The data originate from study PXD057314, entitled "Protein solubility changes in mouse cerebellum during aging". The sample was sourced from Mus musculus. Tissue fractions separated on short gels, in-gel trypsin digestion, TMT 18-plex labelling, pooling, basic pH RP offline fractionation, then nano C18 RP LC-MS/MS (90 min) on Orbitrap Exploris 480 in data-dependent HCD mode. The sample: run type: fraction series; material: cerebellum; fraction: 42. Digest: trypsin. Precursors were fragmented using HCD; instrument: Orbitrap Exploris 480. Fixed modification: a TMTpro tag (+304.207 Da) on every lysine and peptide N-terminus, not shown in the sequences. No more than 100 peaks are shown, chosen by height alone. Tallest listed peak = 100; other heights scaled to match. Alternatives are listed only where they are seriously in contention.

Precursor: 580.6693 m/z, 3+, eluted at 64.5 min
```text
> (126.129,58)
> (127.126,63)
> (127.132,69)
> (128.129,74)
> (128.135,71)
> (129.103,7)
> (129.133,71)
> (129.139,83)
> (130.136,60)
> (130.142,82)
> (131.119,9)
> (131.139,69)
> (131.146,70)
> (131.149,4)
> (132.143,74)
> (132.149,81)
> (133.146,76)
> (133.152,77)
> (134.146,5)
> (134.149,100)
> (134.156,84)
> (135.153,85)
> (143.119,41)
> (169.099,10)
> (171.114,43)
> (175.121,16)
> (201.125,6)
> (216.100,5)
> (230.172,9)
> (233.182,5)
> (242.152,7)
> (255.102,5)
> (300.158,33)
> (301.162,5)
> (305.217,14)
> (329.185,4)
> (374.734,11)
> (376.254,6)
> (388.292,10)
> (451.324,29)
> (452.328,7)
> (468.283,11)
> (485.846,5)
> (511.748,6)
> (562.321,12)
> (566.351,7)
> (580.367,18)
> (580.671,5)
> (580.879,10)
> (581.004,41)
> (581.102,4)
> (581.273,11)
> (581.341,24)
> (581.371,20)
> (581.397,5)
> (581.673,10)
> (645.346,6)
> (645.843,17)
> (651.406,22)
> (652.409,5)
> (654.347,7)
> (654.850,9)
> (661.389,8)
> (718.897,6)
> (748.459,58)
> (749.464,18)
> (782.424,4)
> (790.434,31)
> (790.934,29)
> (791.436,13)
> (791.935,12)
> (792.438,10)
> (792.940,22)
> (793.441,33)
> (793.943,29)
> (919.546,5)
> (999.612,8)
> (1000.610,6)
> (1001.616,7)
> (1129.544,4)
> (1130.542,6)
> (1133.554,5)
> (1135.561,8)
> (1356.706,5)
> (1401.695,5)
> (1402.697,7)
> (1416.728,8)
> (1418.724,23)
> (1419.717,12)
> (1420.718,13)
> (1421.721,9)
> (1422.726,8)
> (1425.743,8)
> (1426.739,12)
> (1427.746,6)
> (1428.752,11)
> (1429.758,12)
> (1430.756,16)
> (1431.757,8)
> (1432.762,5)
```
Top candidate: AGEVERDLDK 99%
Modified residues: only the fixed ones | Molecular formula: C62[13C]14H128N16[15N]4O25 | Monoisotopic mass: 1738.9711 Da | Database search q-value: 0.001 | Neutral mass: 1738.986 Da
Peak identities:
126.13 → reporter
127.13 → reporter
127.13 → reporter
128.13 → reporter
128.14 → reporter
129.13 → reporter
129.14 → reporter
130.14 → reporter
130.14 → reporter
131.14 → reporter
131.15 → reporter
131.15 → reporter
132.14 → reporter
132.15 → reporter
133.15 → reporter
133.15 → reporter
134.15 → reporter
134.15 → reporter
134.16 → reporter
135.15 → reporter
305.22 → tag ion
376.25 → b1
451.32 → y1
452.33 → y1 isotope
562.32 → b3
566.35 → y2
580.67 → precursor 3+
645.35 → b9 2+
645.84 → y8-NH3 2+
661.39 → b4
790.43 → b5
791.44 → b5 isotope
792.44 → b5 2nd isotope